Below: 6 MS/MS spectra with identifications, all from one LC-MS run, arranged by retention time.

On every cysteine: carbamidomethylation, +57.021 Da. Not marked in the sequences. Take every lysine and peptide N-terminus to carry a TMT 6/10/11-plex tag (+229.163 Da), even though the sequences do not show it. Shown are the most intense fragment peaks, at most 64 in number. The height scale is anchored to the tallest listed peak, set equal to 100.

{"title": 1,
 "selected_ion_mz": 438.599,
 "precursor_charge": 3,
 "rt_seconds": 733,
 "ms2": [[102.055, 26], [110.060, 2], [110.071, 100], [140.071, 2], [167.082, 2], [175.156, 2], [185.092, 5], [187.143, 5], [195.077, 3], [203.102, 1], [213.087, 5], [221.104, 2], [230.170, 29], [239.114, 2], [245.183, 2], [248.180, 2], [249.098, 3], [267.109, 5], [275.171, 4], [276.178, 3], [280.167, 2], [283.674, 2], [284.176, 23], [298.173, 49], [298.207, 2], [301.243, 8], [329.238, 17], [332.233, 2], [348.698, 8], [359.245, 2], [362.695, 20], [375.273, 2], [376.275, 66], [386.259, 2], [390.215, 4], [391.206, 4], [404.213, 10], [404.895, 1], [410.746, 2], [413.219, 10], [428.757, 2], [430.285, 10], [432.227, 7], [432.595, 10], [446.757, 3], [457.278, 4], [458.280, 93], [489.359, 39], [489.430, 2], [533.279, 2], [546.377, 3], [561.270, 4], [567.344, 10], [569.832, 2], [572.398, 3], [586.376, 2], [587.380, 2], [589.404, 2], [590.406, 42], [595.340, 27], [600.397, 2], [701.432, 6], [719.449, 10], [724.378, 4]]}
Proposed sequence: VEHETLK
Estimated probability: 99%
Runners-up: n/a
Explained intensity: 83%
Annotation: 102.06 [imm(E)]; 110.07 [imm(H)]; 230.17 [cleaved tag]; 239.11 [internal EH-CO]; 245.18 [y2(2+)]; 249.10 [internal EH-H2O]; 267.11 [internal EH]; 298.17 [b3(2+)]; 301.24 [a1]; 329.24 [b1]; 359.25 [y1-NH3]; 362.70 [b4(2+)]; 376.28 [y1]; 404.21 [b5-H2O(2+)]; 413.22 [b5(2+)]; 428.76 [y5(2+)]; 430.29 [a2]; 432.60 [precursor-H2O(3+)]; 458.28 [b2]; 489.36 [y2]; 567.34 [a3]; 572.40 [y3-H2O]; 590.41 [y3]; 595.34 [b3]; 701.43 [y4-H2O]; 719.45 [y4]; 724.38 [b4]

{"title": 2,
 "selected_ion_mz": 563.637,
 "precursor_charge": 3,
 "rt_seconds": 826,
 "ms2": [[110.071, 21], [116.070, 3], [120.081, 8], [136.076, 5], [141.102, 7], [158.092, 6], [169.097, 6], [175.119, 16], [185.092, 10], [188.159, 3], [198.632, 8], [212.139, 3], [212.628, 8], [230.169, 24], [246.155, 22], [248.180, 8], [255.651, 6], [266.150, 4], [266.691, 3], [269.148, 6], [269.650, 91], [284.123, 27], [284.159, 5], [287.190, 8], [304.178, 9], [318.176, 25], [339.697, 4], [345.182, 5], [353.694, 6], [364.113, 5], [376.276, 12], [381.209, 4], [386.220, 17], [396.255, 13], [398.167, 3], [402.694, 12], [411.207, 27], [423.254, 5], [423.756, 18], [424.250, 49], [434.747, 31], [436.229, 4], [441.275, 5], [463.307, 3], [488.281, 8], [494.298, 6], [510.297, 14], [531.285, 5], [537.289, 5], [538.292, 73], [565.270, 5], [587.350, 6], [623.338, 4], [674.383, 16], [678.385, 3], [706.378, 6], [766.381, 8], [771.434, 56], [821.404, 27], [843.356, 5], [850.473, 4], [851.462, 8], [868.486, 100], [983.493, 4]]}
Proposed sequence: GHNPADPPSVIEAR
Estimated probability: 99%
Runners-up: n/a
Explained intensity: 84%; Protein match: Dipeptidyl peptidase 2 (DPP7, A0A8V1AEN9); Taxon: Gallus gallus
Annotation: 110.07 [imm(H)]; 141.10 [internal PA-CO]; 158.09 [y1-NH3]; 169.10 [internal PA]; 175.12 [y1]; 185.09 [internal PS]; 212.63 [b2(2+)]; 230.17 [cleaved tag]; 246.16 [y2]; 266.15 [internal PSV-H2O]; 269.65 [b3(2+)]; 284.12 [internal PAD]; 284.16 [internal PSV]; 287.19 [b1]; 318.18 [b4(2+)]; 345.18 [b5-NH3(2+)]; 353.69 [b5(2+)]; 381.21 [internal PPSV]; 386.22 [y7(2+)]; 396.26 [a2]; 398.17 [internal NPAD]; 402.69 [b6-NH3(2+)]; 411.21 [b6(2+)]; 424.25 [b2]; 434.75 [y8(2+)]; 488.28 [y4]; 494.30 [internal PPSVI]; 510.30 [a3]; 538.29 [b3]; 587.35 [y5]; 623.34 [internal PPSVIE]; 674.38 [y6]; 678.39 [a5]; 706.38 [b5]; 771.43 [y7]; 821.40 [b6]; 850.47 [y8-H2O]; 851.46 [y8-NH3]; 868.49 [y8]

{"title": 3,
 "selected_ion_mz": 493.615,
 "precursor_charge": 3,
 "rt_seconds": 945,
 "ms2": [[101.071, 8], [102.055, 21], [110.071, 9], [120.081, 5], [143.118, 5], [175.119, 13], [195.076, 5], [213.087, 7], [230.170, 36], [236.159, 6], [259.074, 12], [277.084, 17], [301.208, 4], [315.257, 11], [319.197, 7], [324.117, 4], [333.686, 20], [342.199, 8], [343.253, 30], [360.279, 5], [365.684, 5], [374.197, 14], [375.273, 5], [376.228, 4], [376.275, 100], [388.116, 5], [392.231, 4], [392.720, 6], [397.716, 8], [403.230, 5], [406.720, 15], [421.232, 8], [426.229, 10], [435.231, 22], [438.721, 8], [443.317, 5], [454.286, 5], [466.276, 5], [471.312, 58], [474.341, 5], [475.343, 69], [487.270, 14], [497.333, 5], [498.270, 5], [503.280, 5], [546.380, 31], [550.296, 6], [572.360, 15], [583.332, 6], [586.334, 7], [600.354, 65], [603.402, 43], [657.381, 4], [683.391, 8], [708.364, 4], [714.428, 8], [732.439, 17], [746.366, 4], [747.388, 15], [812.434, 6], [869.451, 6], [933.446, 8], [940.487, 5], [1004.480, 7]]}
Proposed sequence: LQEM(+15.99)EGAVK
Estimated probability: 99%
Runners-up: n/a
Explained intensity: 69%; Protein match: Myosin-11 (MYH11, P10587); Taxon: Gallus gallus
Annotation: 101.07 [imm(Q)]; 102.06 [imm(E)]; 230.17 [cleaved tag]; 259.07 [internal EM(+15.99)-H2O]; 277.08 [internal EM(+15.99)]; 315.26 [a1]; 343.25 [b1]; 376.28 [y1]; 443.32 [a2]; 454.29 [b2-NH3]; 471.31 [b2]; 475.34 [y2]; 546.38 [y3]; 572.36 [a3]; 583.33 [b3-NH3]; 600.35 [b3]; 603.40 [y4]; 683.39 [b4-CH4SO]; 714.43 [y5-H2O]; 732.44 [y5]; 747.39 [b4]; 812.43 [b5-CH4SO]; 869.45 [b6-CH4SO]; 933.45 [b6]; 940.49 [b7-CH4SO]; 1004.48 [b7]

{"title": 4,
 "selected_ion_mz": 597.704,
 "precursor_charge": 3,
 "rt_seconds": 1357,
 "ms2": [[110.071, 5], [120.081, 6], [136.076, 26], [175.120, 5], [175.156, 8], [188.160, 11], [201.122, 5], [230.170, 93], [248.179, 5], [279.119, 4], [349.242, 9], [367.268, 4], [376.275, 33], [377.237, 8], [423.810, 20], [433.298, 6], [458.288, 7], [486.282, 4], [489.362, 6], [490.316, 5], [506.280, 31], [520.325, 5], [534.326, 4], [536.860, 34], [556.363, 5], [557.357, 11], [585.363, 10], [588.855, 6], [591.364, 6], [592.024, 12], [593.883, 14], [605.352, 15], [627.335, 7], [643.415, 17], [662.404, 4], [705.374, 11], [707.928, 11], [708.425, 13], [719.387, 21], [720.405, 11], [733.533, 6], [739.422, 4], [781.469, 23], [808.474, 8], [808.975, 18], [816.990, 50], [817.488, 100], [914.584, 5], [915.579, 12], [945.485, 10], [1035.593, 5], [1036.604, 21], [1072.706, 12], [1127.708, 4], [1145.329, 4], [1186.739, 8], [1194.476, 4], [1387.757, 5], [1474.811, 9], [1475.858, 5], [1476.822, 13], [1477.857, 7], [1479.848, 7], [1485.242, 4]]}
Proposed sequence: FEVNPELKK
Estimated probability: 99%
Runners-up: n/a
Explained intensity: 45%; Protein match: CTP synthase (CTPS1, A0A1D5PSR2); Taxon: Gallus gallus
Annotation: 120.08 [imm(F)]; 230.17 [cleaved tag]; 349.24 [a1]; 367.27 [y2(2+)]; 376.28 [y1]; 377.24 [b1]; 423.81 [y3(2+)]; 506.28 [b2]; 536.86 [y5(2+)]; 585.36 [y6-NH3(2+)]; 592.02 [precursor-NH3(3+)]; 593.88 [y6(2+)]; 605.35 [b3]; 643.42 [y7(2+)]; 707.93 [y8(2+)]; 708.43 [b8(2+)]; 719.39 [b4]; 733.53 [y2]; 945.49 [b6]; 1072.71 [y5]; 1186.74 [y6]

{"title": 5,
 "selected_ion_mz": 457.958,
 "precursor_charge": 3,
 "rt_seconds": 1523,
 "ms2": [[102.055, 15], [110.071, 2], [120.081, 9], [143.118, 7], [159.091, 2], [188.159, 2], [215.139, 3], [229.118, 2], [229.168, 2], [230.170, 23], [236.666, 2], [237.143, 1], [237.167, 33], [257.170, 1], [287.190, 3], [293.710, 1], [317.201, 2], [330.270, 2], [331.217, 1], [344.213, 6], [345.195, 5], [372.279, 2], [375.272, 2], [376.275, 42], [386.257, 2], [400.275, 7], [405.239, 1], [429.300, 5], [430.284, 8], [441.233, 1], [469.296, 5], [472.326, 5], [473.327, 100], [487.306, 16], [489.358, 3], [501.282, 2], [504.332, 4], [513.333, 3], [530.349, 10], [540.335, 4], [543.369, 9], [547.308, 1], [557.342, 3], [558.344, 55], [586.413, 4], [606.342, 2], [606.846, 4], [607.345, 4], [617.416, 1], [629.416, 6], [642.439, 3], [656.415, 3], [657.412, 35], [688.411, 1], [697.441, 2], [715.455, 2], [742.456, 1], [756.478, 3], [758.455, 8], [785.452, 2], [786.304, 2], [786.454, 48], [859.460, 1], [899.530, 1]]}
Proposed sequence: GLSAVELPK
Estimated probability: 99%
Runners-up: n/a
Explained intensity: 78%; Protein match: Nucleoporin 88 (NUP88, A0A8V1AL56); Taxon: Gallus gallus
Annotation: 102.06 [imm(E)]; 229.12 [internal VE]; 230.17 [cleaved tag]; 237.17 [y2(2+)]; 287.19 [b1]; 293.71 [y3(2+)]; 372.28 [a2]; 376.28 [y1]; 400.28 [b2]; 469.30 [b3-H2O]; 473.33 [y2]; 487.31 [b3]; 530.35 [a4]; 540.34 [b4-H2O]; 558.34 [b4]; 586.41 [y3]; 629.42 [a5]; 657.41 [b5]; 697.44 [y4-H2O]; 715.46 [y4]; 758.46 [a6]; 786.45 [b6]; 899.53 [b7]
Probable co-eluting peptide: TVLVNLQK, 3+, precursor 458.30. Ions: 430.28 [b2]; 504.33 [y2]; 543.37 [b3]; 617.42 [y3]; 642.44 [b4]; 756.48 [b5]

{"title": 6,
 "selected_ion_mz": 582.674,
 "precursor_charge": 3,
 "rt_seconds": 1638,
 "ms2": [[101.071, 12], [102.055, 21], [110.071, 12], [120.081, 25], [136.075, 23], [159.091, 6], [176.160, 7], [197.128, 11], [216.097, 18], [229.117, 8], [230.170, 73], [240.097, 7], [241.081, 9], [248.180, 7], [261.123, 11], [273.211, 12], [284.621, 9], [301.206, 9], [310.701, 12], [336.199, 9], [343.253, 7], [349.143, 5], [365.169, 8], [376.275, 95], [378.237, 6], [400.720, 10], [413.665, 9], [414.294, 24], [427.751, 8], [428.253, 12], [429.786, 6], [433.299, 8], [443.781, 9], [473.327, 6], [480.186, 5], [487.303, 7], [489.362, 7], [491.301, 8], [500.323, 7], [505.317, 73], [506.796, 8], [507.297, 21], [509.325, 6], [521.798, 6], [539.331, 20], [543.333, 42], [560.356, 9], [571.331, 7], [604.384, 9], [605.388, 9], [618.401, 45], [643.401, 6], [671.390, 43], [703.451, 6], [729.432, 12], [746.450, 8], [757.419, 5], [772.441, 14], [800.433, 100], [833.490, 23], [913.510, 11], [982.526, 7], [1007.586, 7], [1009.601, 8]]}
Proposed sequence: ALEQEISQLEK
Estimated probability: 99%
Runners-up: n/a
Explained intensity: 60%; Protein match: Coiled-coil domain containing 88B (CCDC88B, A0A8V0YYQ5); Taxon: Gallus gallus
Annotation: 101.07 [imm(Q)]; 102.06 [imm(E)]; 216.10 [internal SQ]; 230.17 [cleaved tag]; 273.21 [a1]; 301.21 [b1]; 376.28 [y1]; 414.29 [b2]; 487.30 [y2-H2O]; 505.32 [y2]; 543.33 [b3]; 618.40 [y3]; 671.39 [b4]; 729.43 [y4-NH3]; 772.44 [a5]; 800.43 [b5]; 833.49 [y5]; 913.51 [b6]

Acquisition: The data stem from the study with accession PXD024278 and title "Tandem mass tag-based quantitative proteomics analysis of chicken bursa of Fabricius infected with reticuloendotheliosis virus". In terms of species, the sample is from Gallus gallus. Conditions of this sample: strain: specific-pathogen-free chicken; material: bursa of Fabricius; fraction: 5. The digest was prepared with trypsin. Measured on Q Exactive Plus (HCD).